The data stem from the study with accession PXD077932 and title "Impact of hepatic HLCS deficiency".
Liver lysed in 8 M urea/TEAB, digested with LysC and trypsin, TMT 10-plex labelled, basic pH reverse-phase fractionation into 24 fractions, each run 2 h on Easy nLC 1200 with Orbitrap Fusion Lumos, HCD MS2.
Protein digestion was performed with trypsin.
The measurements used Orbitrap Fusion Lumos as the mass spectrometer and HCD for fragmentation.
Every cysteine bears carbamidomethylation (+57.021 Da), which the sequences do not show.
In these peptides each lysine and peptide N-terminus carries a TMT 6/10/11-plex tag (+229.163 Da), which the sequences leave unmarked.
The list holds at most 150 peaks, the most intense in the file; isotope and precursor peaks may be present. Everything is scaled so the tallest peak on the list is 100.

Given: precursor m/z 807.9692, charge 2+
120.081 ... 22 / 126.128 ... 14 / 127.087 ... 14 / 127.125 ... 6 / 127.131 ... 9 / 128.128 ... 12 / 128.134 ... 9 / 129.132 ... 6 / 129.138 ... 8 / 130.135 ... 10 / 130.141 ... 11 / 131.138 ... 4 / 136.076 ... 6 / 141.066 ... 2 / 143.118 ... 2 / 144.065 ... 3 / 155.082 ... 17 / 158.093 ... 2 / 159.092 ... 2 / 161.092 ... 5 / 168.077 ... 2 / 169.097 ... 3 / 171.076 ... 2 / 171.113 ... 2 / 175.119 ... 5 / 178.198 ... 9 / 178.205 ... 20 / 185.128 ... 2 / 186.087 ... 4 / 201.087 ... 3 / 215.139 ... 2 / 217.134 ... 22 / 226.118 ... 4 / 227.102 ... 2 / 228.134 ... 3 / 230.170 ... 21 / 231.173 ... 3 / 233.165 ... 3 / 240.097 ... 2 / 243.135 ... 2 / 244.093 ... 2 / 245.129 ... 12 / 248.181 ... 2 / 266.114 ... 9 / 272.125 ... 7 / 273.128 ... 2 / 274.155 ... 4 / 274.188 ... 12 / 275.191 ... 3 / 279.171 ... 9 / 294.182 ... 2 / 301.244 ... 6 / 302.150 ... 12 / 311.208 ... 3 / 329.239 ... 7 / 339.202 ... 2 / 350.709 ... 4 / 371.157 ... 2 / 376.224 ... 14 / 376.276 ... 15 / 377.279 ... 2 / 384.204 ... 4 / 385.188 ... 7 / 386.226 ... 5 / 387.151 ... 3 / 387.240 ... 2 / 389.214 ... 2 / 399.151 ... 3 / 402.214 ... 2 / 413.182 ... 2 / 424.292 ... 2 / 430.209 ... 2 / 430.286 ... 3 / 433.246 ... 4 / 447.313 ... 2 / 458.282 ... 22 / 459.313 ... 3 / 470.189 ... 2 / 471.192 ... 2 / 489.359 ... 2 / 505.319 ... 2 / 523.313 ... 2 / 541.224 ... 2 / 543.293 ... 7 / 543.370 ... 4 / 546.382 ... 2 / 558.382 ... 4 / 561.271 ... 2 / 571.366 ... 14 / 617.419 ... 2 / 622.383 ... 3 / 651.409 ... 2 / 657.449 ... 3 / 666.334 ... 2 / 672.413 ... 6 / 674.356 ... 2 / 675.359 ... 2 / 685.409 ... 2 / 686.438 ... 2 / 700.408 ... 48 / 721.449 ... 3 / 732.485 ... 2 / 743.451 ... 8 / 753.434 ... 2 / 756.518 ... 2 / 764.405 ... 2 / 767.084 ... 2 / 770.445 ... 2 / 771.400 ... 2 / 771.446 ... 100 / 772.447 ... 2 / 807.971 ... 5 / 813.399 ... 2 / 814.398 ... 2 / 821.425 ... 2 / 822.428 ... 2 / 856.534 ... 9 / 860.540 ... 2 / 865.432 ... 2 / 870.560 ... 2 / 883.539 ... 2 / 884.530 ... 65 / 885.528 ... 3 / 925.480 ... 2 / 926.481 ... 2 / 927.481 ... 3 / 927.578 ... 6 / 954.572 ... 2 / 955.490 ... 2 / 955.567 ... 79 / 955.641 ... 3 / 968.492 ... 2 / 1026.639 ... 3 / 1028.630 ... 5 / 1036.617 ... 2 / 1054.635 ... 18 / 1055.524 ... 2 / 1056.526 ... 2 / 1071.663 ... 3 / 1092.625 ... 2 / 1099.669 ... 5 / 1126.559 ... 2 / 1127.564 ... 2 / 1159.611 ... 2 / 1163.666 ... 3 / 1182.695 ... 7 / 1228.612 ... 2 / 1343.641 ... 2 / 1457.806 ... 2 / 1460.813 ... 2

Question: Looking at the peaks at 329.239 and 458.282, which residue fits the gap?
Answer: A difference of 129.043 is observed; it matches glutamate (E), residue mass 129.043.

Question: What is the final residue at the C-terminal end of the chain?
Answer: L/I = leucine or isoleucine.

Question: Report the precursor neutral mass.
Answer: Multiplying (m/z − 1.00728) by 2 gives a neutral mass of 1613.924 Da.

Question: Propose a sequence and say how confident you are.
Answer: VEIEAIAVQGPFI
Posterior probability: 99%

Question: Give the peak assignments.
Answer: 120.081 Imm-F, 126.128 reporter, 127.087 internal GP-CO, 127.125 reporter, 127.131 reporter, 128.128 reporter, 128.134 reporter, 129.132 reporter, 129.138 reporter, 130.135 reporter, 130.141 reporter, 131.138 reporter, 143.118 internal AV-CO, 155.082 internal GP, 158.093 internal QG-CO, 171.113 internal AV, 185.128 internal AI, 186.087 internal QG, 201.087 internal EA, 215.139 internal EI-CO, 217.134 internal PF-CO, 228.134 internal VQ, 230.170 cleaved tag, 231.173 cleaved tag isotope, 243.135 internal EI, 245.129 internal PF, 279.171 y2, 301.244 a1, 302.150 internal GPF, 329.239 b1, 376.224 y3, 430.209 internal QGPF, 430.286 a2, 433.246 y4, 458.282 b2, 543.370 a3, 571.366 b3, 672.413 a4, 700.408 b4, 743.451 a5, 753.434 b5-H2O, 771.446 b5, 772.447 b5 isotope, 807.971 precursor++, 856.534 a6, 884.530 b6, 885.528 b6 isotope, 927.578 a7, 955.567 b7, 1026.639 a8, 1036.617 b8-H2O, 1054.635 b8, 1182.695 b9

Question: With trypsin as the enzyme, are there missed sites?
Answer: No site was missed.

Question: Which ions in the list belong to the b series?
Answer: b1, b2, b3, b4, b5, b6, b7, b8 and b9.

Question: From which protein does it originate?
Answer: 2-iminobutanoate/2-iminopropanoate deaminase (Rida, P52760), residues 121 to 133.